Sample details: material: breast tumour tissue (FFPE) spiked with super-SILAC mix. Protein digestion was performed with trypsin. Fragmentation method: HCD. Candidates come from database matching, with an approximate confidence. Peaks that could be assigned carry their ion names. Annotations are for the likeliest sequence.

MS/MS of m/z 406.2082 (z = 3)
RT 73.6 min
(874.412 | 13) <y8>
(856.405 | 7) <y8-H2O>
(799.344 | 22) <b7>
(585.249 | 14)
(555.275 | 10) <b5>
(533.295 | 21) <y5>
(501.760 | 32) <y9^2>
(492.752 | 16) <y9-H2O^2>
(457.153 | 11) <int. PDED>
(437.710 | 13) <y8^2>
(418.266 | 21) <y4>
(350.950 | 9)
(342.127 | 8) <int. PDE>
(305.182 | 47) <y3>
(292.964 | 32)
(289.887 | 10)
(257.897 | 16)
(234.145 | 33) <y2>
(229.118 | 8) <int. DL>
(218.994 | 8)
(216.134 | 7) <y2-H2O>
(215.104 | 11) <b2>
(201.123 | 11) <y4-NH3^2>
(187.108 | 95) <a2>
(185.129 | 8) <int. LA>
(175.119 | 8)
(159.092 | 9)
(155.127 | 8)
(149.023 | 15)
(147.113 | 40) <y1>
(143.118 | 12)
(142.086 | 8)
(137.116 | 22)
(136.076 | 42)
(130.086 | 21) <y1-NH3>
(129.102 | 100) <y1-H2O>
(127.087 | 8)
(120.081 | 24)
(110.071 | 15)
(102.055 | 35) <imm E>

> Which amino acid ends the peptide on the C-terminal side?
That is lysine (K).

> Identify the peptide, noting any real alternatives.
DVKPDEDLASK 0.99